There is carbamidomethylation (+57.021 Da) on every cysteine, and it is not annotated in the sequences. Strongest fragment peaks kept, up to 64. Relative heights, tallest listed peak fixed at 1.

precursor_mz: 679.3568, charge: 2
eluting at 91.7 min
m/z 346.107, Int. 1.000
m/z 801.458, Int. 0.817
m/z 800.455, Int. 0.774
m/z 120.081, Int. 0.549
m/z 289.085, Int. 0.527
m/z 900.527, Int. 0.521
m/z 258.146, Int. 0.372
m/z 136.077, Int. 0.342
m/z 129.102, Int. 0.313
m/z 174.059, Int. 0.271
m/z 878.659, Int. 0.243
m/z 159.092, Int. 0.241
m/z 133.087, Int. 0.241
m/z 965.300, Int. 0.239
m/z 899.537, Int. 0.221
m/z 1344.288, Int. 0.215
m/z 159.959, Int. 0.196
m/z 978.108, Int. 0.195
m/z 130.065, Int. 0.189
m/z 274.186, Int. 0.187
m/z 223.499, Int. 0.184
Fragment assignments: [(129.102, "y(1)-H2O"), (174.059, "b(1)"), (258.146, "int(VGT)"), (289.085, "b(2)"), (346.107, "b(3)"), (800.455, "y(8)"), (899.537, "y(9)")]
Hits:
  [Delta:H(2)C(2)]-M[Oxidation]DGIVPDIAVGTK (0.40)
  something unlisted (0.60)
Observed mass: 1356.699 Da

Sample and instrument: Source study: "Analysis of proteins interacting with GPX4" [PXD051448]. The specimen is from Homo sapiens. Recorded for this sample: strain: A375; material: cell lysate; genotype: empty vector; extract: anti-Flag immunoprecipitation. Enzymatic digestion was performed using trypsin. Spectra were acquired by HCD fragmentation; the instrument was LTQ Orbitrap.